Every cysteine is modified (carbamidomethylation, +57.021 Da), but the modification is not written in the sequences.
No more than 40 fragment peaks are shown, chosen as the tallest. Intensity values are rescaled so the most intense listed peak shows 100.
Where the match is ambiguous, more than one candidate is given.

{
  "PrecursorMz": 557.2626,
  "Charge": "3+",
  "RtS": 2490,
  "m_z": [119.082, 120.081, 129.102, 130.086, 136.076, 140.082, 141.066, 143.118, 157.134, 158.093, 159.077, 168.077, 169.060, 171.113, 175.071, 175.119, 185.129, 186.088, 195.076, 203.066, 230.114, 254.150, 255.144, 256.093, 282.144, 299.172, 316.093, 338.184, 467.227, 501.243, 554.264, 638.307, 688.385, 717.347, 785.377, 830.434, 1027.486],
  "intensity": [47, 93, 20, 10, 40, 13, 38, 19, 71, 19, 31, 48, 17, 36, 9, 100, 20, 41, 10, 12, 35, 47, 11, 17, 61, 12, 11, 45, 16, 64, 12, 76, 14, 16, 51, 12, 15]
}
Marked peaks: 175.119 (y1 +R), 338.184 (y2 +Y), 501.243 (y3 +Y), 638.307 (y4 +H), 785.377 (y5 +F), 1027.486 (y7 +NQ), 186.088 (b2 +QG), 299.172 (b3 +L), 168.077 (b2-H2O), 169.060 (b2-NH3), 282.144 (b3-NH3), 467.227 (b5-H2O), 554.264 (b6-H2O), 158.093 (a2), 141.066 (int SA-H2O), 143.118 (int GL-CO), 157.134 (int LA-CO), 159.077 (int SA), 171.113 (int GL), 175.071 (int DS-CO), 185.129 (int LA), 203.066 (int DS), 120.081 (imm(F)), 136.076 (imm(Y))
Candidates: {"QGLADSANQFHYYR": 0.99}
PTMs: none
Calculated monoisotopic mass: 1668.7645 Da
Matched intensity: 78%
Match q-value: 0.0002
Stretches of unproven order: Q1-G2, A4-A7, N8-Q9

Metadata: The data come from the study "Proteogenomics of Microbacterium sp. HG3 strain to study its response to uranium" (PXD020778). Source species: Microbacterium sp. Sample conditions: strain: HG3. The peptides come from proteins digested with trypsin. MS/MS acquired on Q Exactive HF.